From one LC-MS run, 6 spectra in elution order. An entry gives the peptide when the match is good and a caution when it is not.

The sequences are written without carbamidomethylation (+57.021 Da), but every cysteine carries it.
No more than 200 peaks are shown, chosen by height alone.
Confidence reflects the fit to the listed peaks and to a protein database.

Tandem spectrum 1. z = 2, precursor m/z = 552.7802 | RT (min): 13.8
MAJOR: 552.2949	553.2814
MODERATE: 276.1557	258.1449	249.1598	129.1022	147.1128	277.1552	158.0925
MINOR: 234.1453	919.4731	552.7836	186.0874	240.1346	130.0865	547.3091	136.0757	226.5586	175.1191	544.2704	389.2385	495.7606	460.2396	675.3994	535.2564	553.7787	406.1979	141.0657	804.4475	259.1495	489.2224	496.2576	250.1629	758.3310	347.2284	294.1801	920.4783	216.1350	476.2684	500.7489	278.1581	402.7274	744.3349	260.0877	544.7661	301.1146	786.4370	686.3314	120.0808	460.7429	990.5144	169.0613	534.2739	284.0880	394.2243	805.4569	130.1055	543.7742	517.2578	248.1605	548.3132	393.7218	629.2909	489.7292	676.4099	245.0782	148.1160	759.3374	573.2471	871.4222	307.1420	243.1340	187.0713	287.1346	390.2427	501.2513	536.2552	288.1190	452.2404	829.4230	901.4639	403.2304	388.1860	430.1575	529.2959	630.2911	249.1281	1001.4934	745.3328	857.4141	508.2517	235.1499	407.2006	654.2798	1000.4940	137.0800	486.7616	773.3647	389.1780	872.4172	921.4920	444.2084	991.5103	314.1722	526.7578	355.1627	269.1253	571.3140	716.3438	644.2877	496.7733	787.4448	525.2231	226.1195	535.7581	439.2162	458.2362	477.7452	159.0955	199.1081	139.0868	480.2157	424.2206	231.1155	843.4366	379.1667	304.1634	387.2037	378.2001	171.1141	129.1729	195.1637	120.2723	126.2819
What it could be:
#1 NADEKAEISK | firm
From protein: Protein-export membrane protein SecF (secF, H9UE73)
Position in protein: 104-113
Neutral mass: 1103.546 Da
Specificity: one end was not made by the enzyme
Marked peaks:
mz,ion
129.1022,y1-H2O+
130.0865,y1-NH3+
130.1055,y1-H2O+ 13C
147.1128,y1+
148.1160,y1+ 13C
158.0925,a2+
159.0955,a2+ 13C
169.0613,b2-NH3+
186.0874,b2+
216.1350,y2-H2O+
234.1453,y2+
235.1499,y2+ 13C
284.0880,b3-NH3+
301.1146,b3+
314.1722,internal AEI
347.2284,y3+
393.7218,y7-H2O++
402.7274,y7++
403.2304,y7++ 13C
430.1575,b4+
444.2084,internal ADEK
460.2396,y8++
460.7429,y8++ 13C
476.2684,y4+
495.7606,y9++
496.2576,y9++ 13C
529.2959,y5-H2O+
543.7742,precursor-H2O++
544.2704,precursor-NH3++
547.3091,y5+
548.3132,y5+ 13C
552.7836,precursor++
629.2909,b6+
630.2911,b6+ 13C
675.3994,y6+
758.3310,b7+
759.3374,b7+ 13C
786.4370,y7-H2O+
787.4448,y7-H2O+ 13C
804.4475,y7+
805.4569,y7+ 13C
871.4222,b8+
901.4639,y8-H2O+
919.4731,y8+
920.4783,y8+ 13C
990.5144,y9+
991.5103,y9+ 13C

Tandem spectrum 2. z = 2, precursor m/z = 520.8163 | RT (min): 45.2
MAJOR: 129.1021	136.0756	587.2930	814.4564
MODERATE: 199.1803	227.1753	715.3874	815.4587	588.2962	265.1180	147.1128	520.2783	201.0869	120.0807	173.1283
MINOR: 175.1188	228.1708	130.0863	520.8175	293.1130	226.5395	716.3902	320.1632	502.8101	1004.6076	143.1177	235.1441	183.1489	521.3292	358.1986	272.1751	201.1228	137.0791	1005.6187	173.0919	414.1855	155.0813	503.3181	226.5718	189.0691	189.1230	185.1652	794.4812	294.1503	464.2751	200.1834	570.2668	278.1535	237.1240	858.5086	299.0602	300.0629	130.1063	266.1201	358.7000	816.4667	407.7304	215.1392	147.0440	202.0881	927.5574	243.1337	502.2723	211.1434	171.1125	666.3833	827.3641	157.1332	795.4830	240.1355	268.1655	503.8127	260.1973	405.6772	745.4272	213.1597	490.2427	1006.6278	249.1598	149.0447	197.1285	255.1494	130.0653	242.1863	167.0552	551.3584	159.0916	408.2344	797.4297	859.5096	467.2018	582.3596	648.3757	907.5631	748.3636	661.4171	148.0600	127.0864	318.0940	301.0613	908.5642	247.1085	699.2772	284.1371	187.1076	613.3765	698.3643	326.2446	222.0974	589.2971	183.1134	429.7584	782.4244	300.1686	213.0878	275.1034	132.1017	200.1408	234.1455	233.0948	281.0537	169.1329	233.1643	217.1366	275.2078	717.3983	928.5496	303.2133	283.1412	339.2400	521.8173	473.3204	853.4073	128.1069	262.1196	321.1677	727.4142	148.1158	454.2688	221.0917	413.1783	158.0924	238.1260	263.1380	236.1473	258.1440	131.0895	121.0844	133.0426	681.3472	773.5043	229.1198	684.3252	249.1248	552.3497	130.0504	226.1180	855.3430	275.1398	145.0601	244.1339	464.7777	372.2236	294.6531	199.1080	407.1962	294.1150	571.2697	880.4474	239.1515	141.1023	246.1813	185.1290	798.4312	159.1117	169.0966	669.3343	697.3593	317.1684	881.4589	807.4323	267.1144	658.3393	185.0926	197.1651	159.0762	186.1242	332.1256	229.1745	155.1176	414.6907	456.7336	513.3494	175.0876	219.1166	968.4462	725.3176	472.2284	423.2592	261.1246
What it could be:
#1 LIVKPWER | firm
From protein: Ribosome-recycling factor (frr, H9U9N7)
Position in protein: 64-71
Neutral mass: 1039.618 Da
Specificity: one end was not made by the enzyme
Marked peaks:
mz,ion
158.0924,y1-NH3+
159.0916,imm. W
175.1188,y1+
199.1803,a2+
200.1834,a2+ 13C
227.1753,b2+
294.1503,y4++
294.6531,y4++ 13C
326.2446,b3+
358.1986,y5++
358.7000,y5++ 13C
407.7304,y6++
408.2344,y6++ 13C
413.1783,internal PWE
464.2751,y7++
464.7777,y7++ 13C
472.2284,y3-H2O+
490.2427,y3+
520.8175,precursor++
570.2668,y4-NH3+
571.2697,y4-NH3+ 13C
587.2930,y4+
588.2962,y4+ 13C
589.2971,y4+ 13C2
698.3643,y5-NH3+
715.3874,y5+
716.3902,y5+ 13C
717.3983,y5+ 13C2
797.4297,y6-NH3+
798.4312,y6-NH3+ 13C
814.4564,y6+
815.4587,y6+ 13C
816.4667,y6+ 13C2

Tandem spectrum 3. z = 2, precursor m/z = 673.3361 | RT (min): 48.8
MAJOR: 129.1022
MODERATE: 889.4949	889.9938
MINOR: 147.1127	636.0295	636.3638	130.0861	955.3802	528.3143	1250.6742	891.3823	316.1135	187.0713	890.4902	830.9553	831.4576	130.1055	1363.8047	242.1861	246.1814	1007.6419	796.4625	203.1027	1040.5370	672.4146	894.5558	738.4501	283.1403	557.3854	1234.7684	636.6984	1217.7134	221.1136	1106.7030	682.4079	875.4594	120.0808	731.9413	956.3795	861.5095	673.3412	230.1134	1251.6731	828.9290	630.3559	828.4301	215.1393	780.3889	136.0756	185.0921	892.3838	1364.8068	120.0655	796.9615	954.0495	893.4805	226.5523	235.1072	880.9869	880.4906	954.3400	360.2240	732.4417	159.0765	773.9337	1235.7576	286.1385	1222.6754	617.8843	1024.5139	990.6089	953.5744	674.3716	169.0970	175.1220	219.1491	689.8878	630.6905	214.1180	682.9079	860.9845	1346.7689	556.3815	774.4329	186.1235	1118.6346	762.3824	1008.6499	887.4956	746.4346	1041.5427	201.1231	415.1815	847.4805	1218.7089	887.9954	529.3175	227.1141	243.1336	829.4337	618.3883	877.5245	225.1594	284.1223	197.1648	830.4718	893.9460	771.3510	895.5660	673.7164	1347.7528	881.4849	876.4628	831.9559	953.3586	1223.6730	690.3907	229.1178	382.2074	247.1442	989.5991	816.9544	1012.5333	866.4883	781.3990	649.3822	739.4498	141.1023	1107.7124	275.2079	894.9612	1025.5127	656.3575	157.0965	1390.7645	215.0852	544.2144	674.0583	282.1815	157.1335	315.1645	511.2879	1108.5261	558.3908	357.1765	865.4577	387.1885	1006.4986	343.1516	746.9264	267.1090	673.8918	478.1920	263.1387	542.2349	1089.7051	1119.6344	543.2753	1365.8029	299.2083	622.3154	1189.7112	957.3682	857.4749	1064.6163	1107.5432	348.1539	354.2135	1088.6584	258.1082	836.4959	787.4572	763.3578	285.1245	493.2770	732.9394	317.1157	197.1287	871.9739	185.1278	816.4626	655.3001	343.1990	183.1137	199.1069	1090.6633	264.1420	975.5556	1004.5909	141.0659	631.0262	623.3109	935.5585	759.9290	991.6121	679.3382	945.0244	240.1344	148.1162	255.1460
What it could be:
#1 EIIEHGTIMTTT | fair
Neutral mass: 1344.658 Da
Marked peaks:
mz,ion
120.0655,y1+
203.1027,y2-H2O+
215.1393,a2+
221.1136,y2+
243.1336,b2+
622.3154,b5+
673.3412,precursor++
679.3382,b6+
762.3824,b7-H2O+
780.3889,b7+
781.3990,b7+ 13C
875.4594,b8-H2O+
876.4628,b8-H2O+ 13C
893.4805,b8+
1006.4986,b9-H2O+
1024.5139,b9+
1025.5127,b9+ 13C
1107.5432,b10-H2O+

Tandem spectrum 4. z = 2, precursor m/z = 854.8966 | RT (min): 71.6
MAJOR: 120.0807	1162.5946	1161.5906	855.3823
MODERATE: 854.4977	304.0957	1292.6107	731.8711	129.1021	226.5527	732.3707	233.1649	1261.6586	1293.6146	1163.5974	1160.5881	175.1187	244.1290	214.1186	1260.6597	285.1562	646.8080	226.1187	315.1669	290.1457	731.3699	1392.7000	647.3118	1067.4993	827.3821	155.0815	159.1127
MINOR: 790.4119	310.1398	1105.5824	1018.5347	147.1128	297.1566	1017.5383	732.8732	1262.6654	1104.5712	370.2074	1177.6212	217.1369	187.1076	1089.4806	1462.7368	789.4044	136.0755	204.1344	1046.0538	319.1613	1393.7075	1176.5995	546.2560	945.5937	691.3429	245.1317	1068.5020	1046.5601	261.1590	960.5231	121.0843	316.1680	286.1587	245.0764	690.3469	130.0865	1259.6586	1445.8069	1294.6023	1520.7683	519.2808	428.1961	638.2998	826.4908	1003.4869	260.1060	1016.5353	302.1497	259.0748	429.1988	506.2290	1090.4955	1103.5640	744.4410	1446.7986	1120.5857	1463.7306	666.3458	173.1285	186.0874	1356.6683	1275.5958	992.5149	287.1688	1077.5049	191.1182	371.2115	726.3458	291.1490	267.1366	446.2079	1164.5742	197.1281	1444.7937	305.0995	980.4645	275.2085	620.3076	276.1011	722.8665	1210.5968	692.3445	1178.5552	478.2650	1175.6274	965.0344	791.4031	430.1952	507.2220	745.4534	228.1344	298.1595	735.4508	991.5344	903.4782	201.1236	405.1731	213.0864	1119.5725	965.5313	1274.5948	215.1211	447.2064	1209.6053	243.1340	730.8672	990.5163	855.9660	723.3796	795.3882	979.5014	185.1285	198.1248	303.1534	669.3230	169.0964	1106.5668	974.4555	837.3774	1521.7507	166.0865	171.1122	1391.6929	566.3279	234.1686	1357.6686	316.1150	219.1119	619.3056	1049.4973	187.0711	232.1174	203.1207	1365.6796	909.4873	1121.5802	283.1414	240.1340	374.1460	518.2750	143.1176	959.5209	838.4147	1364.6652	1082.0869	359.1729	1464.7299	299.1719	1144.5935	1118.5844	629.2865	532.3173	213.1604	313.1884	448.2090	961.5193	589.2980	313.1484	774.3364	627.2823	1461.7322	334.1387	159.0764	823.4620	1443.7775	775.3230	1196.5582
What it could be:
#1 DGMIPQSGQEFSLN(deam)GK | firm
From protein: PDZ domain-containing protein (Ferpe_0387, H9UAI4)
Position in protein: 70-85
Neutral mass: 1707.779 Da
Marked peaks:
mz,ion
120.0807,imm. F
121.0843,imm. F 13C
129.1021,y1-H2O+
130.0865,y1-NH3+
147.1128,y1+
187.1076,y2-NH3+
204.1344,y2+
276.1011,a3+
304.0957,b3+
305.0995,b3+ 13C
313.1484,internal PQS
319.1613,y3+
519.2808,y5+
638.2998,y12-NH3++
646.8080,y12++
647.3118,y12++ 13C
666.3458,y6+
795.3882,y7+
980.4645,y9+
1049.4973,y10-H2O+
1067.4993,y10+
1068.5020,y10+ 13C
1274.5948,y12-H2O+
1275.5958,y12-NH3+
1292.6107,y12+
1293.6146,y12+ 13C

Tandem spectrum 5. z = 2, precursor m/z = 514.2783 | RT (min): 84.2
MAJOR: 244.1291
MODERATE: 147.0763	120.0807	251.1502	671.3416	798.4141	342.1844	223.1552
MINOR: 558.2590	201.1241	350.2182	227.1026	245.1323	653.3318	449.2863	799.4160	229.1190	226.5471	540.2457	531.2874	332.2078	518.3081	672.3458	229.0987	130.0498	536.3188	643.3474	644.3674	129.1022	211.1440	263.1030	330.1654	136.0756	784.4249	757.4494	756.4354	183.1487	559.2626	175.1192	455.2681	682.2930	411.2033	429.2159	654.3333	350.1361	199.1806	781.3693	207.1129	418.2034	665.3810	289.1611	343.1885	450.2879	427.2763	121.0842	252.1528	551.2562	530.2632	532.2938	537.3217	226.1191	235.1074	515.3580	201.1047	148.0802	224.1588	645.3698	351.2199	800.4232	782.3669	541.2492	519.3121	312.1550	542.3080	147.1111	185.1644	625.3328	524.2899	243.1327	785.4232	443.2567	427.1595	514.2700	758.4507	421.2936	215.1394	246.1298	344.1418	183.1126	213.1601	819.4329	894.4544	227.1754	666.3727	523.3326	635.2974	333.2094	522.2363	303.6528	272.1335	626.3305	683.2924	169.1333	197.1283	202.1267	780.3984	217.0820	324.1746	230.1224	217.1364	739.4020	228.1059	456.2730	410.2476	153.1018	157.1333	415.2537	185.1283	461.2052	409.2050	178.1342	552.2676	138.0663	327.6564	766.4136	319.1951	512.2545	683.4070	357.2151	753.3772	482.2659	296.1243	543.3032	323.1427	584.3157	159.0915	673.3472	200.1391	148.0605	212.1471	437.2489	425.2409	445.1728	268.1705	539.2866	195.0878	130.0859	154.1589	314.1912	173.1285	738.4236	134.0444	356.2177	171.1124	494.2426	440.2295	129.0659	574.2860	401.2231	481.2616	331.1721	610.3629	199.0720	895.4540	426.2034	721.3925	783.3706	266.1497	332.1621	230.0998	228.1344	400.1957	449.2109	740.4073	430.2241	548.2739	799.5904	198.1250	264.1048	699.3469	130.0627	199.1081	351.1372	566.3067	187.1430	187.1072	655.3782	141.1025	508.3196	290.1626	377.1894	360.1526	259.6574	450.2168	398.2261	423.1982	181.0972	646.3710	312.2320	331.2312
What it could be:
#1 IPMLSEIPQ | firm
From protein: Amino acid racemase (Ferpe_0789, H9UBL2)
Position in protein: 86-94
Neutral mass: 1026.542 Da
Specificity: one end was not made by the enzyme
Marked peaks:
mz,ion
129.0659,y1-H2O+
130.0498,y1-NH3+
147.0763,y1+
148.0802,y1+ 13C
183.1487,a2+
211.1440,b2+
212.1471,b2+ 13C
226.1191,y2-H2O+
227.1026,y2-NH3+
228.1059,y2-NH3+ 13C
244.1291,y2+
245.1323,y2+ 13C
312.1550,internal LSE-H2O
314.1912,a3+
324.1746,b3-H2O+
330.1654,internal LSE
331.1721,internal LSE 13C
332.1621,internal MLS
342.1844,b3+
343.1885,b3+ 13C
357.2151,y3+
427.2763,a4+
429.2159,internal PMLS
455.2681,b4+
456.2730,b4+ 13C
461.2052,internal MLSE
524.2899,b5-H2O+
558.2590,internal PMLSE
559.2626,internal PMLSE 13C
643.3474,a6+
653.3318,b6-H2O+
654.3333,b6-H2O+ 13C
671.3416,b6+
672.3458,b6+ 13C
673.3472,b6+ 13C2
756.4354,a7+
766.4136,b7-H2O+
784.4249,b7+
785.4232,b7+ 13C

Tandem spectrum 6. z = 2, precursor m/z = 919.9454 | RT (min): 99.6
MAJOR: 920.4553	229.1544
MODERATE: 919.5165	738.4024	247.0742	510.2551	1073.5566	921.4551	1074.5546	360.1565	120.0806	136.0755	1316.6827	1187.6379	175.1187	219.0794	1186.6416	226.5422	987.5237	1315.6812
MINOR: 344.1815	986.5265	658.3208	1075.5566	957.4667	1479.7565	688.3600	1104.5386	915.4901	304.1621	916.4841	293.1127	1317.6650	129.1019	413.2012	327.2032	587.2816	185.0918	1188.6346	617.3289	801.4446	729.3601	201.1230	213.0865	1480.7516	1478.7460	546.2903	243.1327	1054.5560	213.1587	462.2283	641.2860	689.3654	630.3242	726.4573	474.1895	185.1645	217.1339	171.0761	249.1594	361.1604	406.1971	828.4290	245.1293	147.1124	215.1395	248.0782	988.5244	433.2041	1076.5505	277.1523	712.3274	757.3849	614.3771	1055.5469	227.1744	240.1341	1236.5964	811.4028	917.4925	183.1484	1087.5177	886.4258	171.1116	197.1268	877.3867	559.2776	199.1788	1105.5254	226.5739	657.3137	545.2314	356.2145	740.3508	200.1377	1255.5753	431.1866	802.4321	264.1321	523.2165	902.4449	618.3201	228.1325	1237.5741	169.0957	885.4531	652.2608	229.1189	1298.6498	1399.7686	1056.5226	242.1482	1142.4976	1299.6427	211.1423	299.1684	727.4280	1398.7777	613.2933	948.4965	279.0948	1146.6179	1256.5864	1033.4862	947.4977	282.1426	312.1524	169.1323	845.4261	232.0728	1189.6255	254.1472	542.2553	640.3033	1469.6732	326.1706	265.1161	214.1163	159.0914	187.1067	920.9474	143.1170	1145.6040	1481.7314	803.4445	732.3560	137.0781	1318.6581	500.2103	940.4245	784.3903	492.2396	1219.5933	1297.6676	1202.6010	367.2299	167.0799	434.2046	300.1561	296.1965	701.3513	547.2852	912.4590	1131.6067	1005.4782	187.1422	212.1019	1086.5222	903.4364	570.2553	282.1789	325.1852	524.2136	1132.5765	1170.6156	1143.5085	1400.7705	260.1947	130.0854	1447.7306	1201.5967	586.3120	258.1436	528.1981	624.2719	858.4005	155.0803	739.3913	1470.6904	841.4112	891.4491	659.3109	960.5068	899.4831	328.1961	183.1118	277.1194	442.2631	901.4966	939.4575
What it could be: not identified
Neutral mass: 1837.876 Da

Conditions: The sample under study is from Fervidobacterium pennivorans DSM 9078. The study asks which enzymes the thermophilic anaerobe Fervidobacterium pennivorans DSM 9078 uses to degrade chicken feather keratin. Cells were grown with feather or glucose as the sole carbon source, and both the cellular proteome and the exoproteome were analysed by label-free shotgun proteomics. Protease for the digest: trypsin. Instrument used: Orbitrap Exploris 480.